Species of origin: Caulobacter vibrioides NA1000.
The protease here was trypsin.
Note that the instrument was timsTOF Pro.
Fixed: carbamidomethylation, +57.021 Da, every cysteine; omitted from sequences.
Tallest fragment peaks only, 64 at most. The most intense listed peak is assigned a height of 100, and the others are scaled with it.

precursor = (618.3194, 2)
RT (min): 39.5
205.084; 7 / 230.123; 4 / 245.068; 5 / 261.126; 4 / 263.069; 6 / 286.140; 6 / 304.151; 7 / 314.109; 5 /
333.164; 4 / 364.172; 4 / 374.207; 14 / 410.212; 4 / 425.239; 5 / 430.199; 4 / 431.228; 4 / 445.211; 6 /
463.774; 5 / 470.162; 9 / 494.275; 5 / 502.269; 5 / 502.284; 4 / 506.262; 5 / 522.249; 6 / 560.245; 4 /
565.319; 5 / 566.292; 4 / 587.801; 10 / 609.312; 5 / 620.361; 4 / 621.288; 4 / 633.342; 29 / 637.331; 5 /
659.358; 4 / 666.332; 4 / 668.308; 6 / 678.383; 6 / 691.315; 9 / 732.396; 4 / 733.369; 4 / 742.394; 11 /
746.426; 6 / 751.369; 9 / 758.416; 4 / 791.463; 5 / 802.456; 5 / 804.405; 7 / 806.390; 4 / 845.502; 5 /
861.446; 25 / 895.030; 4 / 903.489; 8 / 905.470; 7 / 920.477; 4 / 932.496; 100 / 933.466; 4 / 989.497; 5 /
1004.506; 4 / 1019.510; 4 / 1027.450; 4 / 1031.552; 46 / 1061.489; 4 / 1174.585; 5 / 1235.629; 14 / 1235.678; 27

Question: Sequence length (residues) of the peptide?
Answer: The peptide is 11 residues long.

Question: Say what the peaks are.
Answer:
m/z 205.084: y2
m/z 304.151: y3
m/z 633.342: b5
m/z 746.426: b6
m/z 861.446: b7
m/z 431.228: b7++
m/z 932.496: b8
m/z 1031.552: b9
m/z 286.140: y3-H2O
m/z 609.312: precursor-H2O++
m/z 1235.629: precursor
m/z 374.207: int(PYL)

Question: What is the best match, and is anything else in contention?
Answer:
1) KPYLMIDAVAD, 98%